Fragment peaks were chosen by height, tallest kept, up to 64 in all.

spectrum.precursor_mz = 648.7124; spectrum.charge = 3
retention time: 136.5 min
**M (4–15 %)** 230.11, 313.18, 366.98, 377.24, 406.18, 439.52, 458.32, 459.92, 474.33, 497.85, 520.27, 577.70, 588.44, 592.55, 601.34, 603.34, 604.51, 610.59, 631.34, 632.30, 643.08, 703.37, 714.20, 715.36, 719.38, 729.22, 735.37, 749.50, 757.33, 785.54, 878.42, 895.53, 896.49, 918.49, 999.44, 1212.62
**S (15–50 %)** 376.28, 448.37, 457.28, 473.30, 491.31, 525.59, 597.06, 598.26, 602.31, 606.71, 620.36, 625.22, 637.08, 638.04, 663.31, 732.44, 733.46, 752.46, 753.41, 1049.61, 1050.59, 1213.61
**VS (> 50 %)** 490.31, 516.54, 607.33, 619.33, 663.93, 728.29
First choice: (+229.16)-LNPPTPSIYLENK(+229.16)
Confidence in the match: 99%
Modifications: a TMT 6/10/11-plex tag on the N-terminus and a TMT 6/10/11-plex tag on K13
Order not shown by the fragments: L1-N2, P3-T5, P6-I8
Marked peaks:
366.98  y4++
376.28  y1
377.24  y1 isotope
448.37  y5++
457.28  b2
458.32  b2 isotope
459.92  b7-H2O++
473.30  y2-NH3
490.31  y2
491.31  y2 isotope
516.54  b8-H2O++
525.59  b8++
597.06  y8++
601.34  y3-H2O
602.31  y3-NH3
603.34  y3-NH3 isotope
607.33  b9++
619.33  y3
620.36  y3 isotope
663.31  b10++
715.36  y4-NH3
728.29  b11++
732.44  y4
752.46  b5
878.42  y5-NH3
895.53  y5
918.49  b7-H2O
1049.61  b8
1212.62  b9

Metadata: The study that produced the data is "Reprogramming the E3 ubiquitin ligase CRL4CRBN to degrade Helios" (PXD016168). Sample from Homo sapiens. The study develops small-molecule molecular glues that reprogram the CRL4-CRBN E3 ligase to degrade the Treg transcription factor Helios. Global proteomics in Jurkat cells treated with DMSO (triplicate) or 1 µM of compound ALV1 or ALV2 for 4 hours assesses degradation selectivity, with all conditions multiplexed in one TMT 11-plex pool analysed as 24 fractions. Sample details: run type: fraction series; strain: Jurkat; material: cells; health: T-cell acute lymphoblastic leukemia cell line; time: 4 hours; tmt channels: vehicle (DMSO) x3, ALV1 1 µM, ALV2 1 µM; fraction: 4. Digested with trypsin. How were the spectra acquired? On Orbitrap Fusion Lumos, using CID. Expect fragment mass errors of up to 0.5 m/z.